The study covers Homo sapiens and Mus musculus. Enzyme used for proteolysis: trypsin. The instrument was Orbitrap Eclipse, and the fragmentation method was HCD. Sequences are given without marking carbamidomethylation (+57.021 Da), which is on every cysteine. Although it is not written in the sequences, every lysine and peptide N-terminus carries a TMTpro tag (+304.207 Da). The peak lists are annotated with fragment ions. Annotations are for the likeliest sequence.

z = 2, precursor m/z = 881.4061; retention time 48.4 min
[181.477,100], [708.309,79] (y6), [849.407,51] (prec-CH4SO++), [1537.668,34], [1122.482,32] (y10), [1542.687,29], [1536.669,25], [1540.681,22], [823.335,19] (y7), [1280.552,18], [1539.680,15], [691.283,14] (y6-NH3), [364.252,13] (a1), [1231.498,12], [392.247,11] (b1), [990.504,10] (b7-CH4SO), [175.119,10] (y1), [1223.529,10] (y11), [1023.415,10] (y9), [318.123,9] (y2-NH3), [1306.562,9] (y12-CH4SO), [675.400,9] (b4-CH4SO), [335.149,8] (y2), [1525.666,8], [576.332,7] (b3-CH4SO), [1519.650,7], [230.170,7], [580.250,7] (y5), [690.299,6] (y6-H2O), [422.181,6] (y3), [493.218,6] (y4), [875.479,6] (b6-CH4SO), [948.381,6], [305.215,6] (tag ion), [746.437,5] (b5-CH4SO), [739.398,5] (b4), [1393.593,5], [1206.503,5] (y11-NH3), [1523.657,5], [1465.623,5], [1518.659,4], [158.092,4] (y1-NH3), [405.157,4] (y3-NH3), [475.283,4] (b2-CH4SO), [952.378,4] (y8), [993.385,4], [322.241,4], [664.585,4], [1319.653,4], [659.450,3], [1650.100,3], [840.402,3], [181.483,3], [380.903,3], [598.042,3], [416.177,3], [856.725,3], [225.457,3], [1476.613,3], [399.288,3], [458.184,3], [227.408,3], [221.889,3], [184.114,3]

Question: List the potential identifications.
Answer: SM[+15.9949]TVAEDQSASCR
Confidence: 0.99